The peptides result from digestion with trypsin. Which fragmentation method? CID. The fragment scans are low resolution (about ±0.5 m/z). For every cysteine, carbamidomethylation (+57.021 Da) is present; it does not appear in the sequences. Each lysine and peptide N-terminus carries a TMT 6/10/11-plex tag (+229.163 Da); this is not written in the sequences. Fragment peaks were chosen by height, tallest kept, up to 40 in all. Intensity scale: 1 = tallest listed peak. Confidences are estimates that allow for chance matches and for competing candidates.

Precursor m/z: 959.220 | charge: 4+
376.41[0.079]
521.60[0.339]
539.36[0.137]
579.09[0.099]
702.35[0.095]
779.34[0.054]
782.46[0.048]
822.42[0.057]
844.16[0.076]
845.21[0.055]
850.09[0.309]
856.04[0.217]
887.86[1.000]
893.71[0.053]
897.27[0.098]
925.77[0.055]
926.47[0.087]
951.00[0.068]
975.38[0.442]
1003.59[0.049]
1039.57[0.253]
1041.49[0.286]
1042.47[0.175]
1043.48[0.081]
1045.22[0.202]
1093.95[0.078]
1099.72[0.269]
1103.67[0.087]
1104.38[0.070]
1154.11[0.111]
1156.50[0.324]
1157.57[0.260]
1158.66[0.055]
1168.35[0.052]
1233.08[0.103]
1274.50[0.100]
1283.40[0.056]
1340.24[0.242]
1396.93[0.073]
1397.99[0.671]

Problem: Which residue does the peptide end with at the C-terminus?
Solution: Lysine [K].

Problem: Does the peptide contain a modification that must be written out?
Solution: Modifications to report: none.

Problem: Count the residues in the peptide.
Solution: Peptide length = 31 residues.

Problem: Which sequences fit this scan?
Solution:
* QLNQTASAPNHTADNGVGAEEETLDPNQYYK, very strong

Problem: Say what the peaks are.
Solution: b15-H2O++ 887.86, b17++ 975.38, y6++ 521.60, y7+ 1156.50, y6+ 1041.49, y7+ M+1 1157.57, y6+ M+1 1042.47, y2+ 539.36, b22++ 1233.08, b23-NH3++ or b23-H2O++ 1274.50, y7++ 579.09, b15++ 897.27, y3+ 702.35, y5-H2O+ 926.47, b20++ 1103.67, y1+ 376.41, b23++ 1283.40, b21++ 1168.35, b18++ 1003.59, b13++ 782.46

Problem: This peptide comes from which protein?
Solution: Lysine--tRNA ligase (Kars1, Q99MN1), residues 46 to 76.